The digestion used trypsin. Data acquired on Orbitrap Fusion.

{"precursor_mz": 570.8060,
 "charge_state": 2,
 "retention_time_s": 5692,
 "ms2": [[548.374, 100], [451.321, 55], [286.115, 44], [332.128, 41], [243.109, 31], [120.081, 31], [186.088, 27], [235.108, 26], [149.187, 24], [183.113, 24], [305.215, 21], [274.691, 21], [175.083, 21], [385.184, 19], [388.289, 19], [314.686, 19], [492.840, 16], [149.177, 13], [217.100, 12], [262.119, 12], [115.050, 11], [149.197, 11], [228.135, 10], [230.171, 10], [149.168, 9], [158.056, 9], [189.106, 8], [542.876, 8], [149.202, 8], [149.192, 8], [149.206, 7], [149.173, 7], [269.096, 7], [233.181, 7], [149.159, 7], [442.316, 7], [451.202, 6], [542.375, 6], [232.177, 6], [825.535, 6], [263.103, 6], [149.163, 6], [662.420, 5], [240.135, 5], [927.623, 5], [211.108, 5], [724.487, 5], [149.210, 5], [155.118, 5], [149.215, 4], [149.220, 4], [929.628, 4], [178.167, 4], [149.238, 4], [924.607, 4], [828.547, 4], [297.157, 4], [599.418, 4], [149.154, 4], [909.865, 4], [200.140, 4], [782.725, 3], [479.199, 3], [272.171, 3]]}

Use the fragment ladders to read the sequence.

Taking the precursor at m/z 570.8060 with its charge of 2+, we get a neutral mass of 1139.597 Da.

y fragments, read from the C-terminus, starting with one water and one proton (19.018):
y1 451.321: +432.303 = K(+304.21)
y2 548.374: +97.053 = P
y3 662.420: +114.046 = N
How far from the last y ion to MH+? 478.18 = a gap, left open

Stepping through the b ions from the N-terminus, beginning from a proton (1.007):
b2 217.100: +216.093 = a gap consistent with C + L/I, or D + T, or E + S
b3 332.128: +115.028 = D
b4 479.199: +147.071 = F
Final b -> MH+ less water: 643.40 = a gap, left open

Sequence with mass gaps: {216.093}DFNPK(+304.21).

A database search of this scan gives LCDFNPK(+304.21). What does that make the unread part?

Gap 216.093 -> LC (216.093)
The whole peptide comes to 1139.597 Da, against 1139.597 measured.

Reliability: 95%
Identified fragments: 120.081 = immonium F | 189.106 = a2 | 217.100 = b2 | 305.215 = whole tag | 332.128 = b3 | 451.202 = a4 | 451.321 = y1 | 479.199 = b4 | 548.374 = y2 | 662.420 = y3